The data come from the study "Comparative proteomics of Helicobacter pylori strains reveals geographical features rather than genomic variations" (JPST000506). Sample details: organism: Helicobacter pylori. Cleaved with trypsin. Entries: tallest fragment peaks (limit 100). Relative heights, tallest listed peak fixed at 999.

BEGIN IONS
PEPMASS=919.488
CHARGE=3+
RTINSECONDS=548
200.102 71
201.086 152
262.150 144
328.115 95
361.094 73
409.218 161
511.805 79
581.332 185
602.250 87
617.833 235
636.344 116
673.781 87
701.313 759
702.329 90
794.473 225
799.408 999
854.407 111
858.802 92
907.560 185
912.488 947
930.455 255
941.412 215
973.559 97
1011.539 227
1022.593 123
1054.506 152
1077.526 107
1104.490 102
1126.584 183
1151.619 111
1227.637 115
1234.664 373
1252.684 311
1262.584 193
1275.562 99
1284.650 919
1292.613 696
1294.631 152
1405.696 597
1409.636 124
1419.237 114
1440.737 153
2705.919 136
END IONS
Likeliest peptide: (+57.02)-KPAVILDLDETVLNTFDYAGYLTK (very weak); or K(+57.02)PAVILDLDETVLNTFDYAGYLTK (very weak); or KPAVILD(+57.02)LDETVLNTFDYAGYLTK (very weak)
Measured neutral mass: 2755.442 Da
Fragment matches (top candidate):
581.332 y5
930.455 y8
1077.526 y9
1292.613 y11
1405.696 y12
794.473 b7
907.560 b8
1022.593 b9
511.805 b9++
1151.619 b10
1252.684 b11
1234.664 b11-H2O
617.833 b11-H2O++